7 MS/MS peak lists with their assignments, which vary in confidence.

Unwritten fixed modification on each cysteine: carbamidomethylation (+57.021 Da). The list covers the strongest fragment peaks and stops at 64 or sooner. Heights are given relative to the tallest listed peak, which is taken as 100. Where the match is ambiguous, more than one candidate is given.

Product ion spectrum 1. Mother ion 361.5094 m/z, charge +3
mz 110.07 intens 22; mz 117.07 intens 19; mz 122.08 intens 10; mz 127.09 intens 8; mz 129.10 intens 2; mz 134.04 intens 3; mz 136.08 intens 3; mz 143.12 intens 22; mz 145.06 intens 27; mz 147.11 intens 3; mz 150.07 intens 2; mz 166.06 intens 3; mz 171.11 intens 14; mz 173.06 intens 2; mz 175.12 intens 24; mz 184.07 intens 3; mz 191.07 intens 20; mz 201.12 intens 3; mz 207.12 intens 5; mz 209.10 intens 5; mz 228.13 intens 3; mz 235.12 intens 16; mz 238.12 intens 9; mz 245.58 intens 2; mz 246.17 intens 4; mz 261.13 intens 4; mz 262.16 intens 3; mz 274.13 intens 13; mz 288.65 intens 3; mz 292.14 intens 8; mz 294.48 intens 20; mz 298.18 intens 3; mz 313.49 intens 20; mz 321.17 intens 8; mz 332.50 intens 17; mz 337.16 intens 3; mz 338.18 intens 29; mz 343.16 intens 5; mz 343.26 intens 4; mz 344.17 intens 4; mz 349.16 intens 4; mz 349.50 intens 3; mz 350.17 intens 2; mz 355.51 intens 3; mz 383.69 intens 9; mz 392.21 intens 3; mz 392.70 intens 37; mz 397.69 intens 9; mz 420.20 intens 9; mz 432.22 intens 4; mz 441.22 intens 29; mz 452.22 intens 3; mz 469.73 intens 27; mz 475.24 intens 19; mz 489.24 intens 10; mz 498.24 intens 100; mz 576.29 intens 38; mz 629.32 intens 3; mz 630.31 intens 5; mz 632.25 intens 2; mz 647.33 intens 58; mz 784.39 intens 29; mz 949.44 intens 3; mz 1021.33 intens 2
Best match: SGGPHATHYR 0.99
Calculated mass: 1081.5053 Da
Precursor mass error: +1.0 ppm
Protein's organism: Homo sapiens
Peak annotations: 175.12 = y1; 338.18 = y2; 475.24 = y3; 238.12 = y3²⁺; 576.29 = y4; 288.65 = y4²⁺; 647.33 = y5; 784.39 = y6; 392.70 = y6²⁺; 441.22 = y7²⁺; 294.48 = y7³⁺; 469.73 = y8²⁺; 313.49 = y8³⁺; 498.24 = y9²⁺; 332.50 = y9³⁺; 145.06 = b2; 629.32 = y5-H2O; 383.69 = y6-H2O²⁺; 432.22 = y7-H2O²⁺; 489.24 = y9-H2O²⁺; 184.07 = b3-H2O; 117.07 = a2; 355.51 = precursor-H2O³⁺; 207.12 = internal PH-CO; 209.10 = internal HA; 235.12 = internal PH; 292.14 = internal GPH; 349.16 = internal GGPH; 110.07 = immonium H; 136.08 = immonium Y

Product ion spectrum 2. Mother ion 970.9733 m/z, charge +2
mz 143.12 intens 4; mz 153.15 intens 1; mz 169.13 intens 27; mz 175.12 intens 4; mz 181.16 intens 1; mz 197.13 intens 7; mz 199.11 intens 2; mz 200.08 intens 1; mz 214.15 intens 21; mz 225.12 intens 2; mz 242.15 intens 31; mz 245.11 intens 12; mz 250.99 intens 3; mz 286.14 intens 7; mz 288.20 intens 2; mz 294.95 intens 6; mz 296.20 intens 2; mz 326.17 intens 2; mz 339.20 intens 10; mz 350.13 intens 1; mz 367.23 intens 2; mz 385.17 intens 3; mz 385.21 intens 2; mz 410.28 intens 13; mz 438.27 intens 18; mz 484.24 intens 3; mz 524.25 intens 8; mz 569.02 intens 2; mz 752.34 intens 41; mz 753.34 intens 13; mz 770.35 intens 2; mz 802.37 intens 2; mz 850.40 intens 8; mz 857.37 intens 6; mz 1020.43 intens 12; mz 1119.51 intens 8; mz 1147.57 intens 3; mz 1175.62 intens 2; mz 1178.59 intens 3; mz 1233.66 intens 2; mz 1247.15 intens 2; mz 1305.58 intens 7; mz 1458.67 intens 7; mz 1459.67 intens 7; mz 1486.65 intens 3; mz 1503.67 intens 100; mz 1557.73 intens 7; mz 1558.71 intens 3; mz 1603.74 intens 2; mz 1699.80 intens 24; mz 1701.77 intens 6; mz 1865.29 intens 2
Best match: (ac)-KAPVPTGEVYFADSFDR 0.95; or K(ac)APVPTGEVYFADSFDR 0.05
Calculated mass: 1939.9316 Da
Precursor mass error: +0.2 ppm
Protein's organism: Homo sapiens
Peak annotations under the best match: 175.12 = y1; 524.25 = y4; 857.37 = y7; 1020.43 = y8; 1119.51 = y9; 1305.58 = y11; 1503.67 = y13; 752.34 = y13²⁺; 1699.80 = y15; 850.40 = y15²⁺; 242.15 = b2; 339.20 = b3; 438.27 = b4; 1486.65 = y13-NH3; 225.12 = b2-NH3; 143.12 = a1; 214.15 = a2; 410.28 = a4; 169.13 = internal PV-CO; 197.13 = internal PV; 286.14 = internal GEV; 385.17 = internal PTGE; 484.24 = internal PTGEV

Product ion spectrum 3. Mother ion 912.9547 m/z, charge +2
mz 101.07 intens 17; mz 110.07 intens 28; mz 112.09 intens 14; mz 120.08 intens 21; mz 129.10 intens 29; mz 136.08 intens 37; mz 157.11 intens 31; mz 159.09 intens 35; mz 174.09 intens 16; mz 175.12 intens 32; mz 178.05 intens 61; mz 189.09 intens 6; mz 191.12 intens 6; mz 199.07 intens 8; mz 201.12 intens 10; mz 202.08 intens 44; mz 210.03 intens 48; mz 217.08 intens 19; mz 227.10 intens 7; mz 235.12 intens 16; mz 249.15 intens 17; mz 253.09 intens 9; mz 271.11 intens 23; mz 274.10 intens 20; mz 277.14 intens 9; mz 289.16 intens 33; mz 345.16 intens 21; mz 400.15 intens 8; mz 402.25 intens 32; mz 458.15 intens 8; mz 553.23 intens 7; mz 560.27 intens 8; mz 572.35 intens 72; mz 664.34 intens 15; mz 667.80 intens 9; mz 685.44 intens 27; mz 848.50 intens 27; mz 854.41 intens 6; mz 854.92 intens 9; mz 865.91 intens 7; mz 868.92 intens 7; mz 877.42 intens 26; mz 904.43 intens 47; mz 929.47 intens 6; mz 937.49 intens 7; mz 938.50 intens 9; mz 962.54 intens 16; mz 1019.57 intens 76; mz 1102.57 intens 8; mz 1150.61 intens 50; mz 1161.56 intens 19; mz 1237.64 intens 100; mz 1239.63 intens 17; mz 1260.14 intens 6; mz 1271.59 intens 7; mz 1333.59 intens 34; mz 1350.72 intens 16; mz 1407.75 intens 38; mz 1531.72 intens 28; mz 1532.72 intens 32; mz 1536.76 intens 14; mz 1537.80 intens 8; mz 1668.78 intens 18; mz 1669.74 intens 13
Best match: NSSEGLSMGNYIGLINR 0.99
Calculated mass: 1823.8836 Da
Precursor mass error: +6.2 ppm
Protein's organism: Homo sapiens
Peak annotations: 175.12 = y1; 289.16 = y2; 402.25 = y3; 572.35 = y5; 685.44 = y6; 848.50 = y7; 962.54 = y8; 1019.57 = y9; 1150.61 = y10; 1237.64 = y11; 1350.72 = y12; 1407.75 = y13; 202.08 = b2; 157.11 = y1-H2O; 271.11 = b3-H2O; 400.15 = b4-H2O; 458.15 = b5-NH3; 174.09 = a2; 904.43 = precursor-NH3²⁺; 189.09 = internal SE-CO; 199.07 = internal SE-H2O; 201.12 = internal LS; 217.08 = internal SE; 274.10 = internal SEG; 112.09 = immonium R-NH3; 136.08 = immonium Y

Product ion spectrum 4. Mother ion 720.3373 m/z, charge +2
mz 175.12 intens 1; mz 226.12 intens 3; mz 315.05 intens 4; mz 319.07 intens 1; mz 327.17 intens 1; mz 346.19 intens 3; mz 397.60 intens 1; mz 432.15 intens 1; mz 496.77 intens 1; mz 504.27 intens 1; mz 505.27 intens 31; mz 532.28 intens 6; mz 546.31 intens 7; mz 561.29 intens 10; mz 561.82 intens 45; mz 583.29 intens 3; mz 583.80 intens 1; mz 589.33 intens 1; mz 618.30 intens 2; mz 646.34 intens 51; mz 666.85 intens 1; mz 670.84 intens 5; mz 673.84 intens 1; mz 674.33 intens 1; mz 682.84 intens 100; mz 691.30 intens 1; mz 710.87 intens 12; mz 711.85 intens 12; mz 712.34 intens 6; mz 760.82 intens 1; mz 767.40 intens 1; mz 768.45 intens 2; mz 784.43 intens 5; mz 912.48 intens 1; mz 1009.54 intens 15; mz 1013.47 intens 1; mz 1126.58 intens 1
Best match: (ac)-CDLPQTHSLGNR 0.60; or something unlisted 0.40
Peak annotations: no ion series assigned

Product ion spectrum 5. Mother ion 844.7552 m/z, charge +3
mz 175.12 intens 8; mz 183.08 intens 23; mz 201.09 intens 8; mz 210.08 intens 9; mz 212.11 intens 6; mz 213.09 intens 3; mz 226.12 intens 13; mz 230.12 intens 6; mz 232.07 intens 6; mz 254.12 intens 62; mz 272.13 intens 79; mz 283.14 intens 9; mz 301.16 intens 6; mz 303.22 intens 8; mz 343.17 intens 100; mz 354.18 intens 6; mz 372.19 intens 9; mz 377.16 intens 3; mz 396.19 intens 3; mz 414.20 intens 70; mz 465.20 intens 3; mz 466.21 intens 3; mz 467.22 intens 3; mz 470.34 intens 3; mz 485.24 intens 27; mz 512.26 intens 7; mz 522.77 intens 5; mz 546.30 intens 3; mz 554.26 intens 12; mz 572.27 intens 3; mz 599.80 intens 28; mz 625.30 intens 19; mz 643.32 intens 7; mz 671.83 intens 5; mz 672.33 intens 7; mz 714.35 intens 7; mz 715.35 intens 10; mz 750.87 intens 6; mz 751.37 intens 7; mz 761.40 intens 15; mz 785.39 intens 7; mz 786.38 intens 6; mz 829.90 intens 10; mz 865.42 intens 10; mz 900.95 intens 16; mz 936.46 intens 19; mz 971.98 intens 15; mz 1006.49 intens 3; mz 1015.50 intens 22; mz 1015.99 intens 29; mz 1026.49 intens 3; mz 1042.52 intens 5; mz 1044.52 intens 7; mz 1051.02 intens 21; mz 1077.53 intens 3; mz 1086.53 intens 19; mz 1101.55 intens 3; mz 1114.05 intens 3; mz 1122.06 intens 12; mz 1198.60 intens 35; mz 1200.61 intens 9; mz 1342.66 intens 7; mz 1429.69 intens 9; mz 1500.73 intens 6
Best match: (ac)-SACAASAAASAAAASASAAANNRGRRK 0.60; or something unlisted 0.40
Peak annotations: 303.22 = y2; 201.09 = b2; 1042.52 = y23-NH3²⁺; 183.08 = b2-H2O

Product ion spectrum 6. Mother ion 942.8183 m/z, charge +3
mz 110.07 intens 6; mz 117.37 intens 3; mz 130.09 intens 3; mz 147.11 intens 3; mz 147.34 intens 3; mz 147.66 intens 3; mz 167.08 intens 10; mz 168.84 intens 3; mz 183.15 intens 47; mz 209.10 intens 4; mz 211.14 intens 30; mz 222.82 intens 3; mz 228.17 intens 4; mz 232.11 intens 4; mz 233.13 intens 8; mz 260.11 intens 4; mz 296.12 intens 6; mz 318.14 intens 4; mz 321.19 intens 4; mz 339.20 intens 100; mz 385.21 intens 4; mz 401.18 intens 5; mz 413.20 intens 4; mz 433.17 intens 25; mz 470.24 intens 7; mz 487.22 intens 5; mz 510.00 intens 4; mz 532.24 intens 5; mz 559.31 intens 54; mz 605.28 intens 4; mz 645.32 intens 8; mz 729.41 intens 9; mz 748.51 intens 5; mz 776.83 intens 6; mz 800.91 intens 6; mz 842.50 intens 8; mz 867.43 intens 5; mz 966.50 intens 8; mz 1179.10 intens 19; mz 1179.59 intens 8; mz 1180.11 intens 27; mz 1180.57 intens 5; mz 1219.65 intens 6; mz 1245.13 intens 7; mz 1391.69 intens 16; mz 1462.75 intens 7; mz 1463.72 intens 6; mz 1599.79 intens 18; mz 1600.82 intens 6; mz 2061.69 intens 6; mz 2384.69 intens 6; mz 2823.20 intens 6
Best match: PIQMPYGDVLIHAGDFTELGLPSEVK 0.90
Calculated mass: 2825.4310 Da
Precursor mass error: +0.7 ppm
Protein's organism: Homo sapiens
Peak annotations: 147.11 = y1; 559.31 = y5; 729.41 = y7; 842.50 = y8; 1219.65 = y11; 1391.69 = y13; 1462.75 = y14; 1599.79 = y15; 1179.10 = y22²⁺; 211.14 = b2; 339.20 = b3; 470.24 = b4; 130.09 = y1-NH3; 228.17 = y2-H2O; 321.19 = b3-H2O; 183.15 = a2; 209.10 = internal HA; 232.11 = internal QM-CO; 260.11 = internal QM; 318.14 = internal PYG; 385.21 = internal GDVL; 413.20 = internal PSEV; 433.17 = internal PYGD; 532.24 = internal PYGDV; 645.32 = internal PYGDVL; 110.07 = immonium H

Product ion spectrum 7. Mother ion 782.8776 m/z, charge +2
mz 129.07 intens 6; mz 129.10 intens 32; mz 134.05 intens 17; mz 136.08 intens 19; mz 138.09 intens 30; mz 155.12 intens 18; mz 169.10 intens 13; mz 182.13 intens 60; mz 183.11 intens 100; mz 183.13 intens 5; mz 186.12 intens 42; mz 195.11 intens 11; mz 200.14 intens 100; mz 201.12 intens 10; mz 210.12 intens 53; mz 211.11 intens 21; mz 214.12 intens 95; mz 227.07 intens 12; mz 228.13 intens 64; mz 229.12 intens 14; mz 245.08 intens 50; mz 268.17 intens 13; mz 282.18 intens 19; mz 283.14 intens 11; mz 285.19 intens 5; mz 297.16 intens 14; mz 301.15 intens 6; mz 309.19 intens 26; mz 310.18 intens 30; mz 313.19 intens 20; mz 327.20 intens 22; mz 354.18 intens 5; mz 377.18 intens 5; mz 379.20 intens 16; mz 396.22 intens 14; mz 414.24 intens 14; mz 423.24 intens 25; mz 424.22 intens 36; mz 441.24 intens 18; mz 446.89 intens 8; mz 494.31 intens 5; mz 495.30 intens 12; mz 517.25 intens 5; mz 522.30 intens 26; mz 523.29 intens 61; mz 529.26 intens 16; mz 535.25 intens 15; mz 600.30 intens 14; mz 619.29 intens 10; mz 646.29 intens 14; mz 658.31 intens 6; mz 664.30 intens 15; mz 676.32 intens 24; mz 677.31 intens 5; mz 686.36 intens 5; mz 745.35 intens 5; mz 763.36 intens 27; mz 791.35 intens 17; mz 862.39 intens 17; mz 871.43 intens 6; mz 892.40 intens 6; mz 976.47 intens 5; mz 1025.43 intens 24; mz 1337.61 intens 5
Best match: QVVNVYADGKEVED 0.99
Calculated mass: 1563.7417 Da
Precursor mass error: -0.7 ppm
Peak annotations: 134.05 = y1; 619.29 = y5; 676.32 = y6; 791.35 = y7; 862.39 = y8; 1025.43 = y9; 1337.61 = y12; 228.13 = b2; 327.20 = b3; 441.24 = b4; 245.08 = y2-H2O; 658.31 = y6-H2O; 210.12 = b2-H2O; 211.11 = b2-NH3; 309.19 = b3-H2O; 310.18 = b3-NH3; 423.24 = b4-H2O; 424.22 = b4-NH3; 522.30 = b5-H2O; 523.29 = b5-NH3; 686.36 = b6-NH3; 871.43 = b8-H2O; 529.26 = b10-NH3²⁺; 200.14 = a2; 186.12 = internal GK; 201.12 = internal EV-CO; 214.12 = internal VN; 229.12 = internal EV; 301.15 = internal DGK; 313.19 = internal VVN; 377.18 = internal NVY; 414.24 = internal GKEV; 136.08 = immonium Y

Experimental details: Taxonomy: Homo sapiens. The fragments were produced by HCD.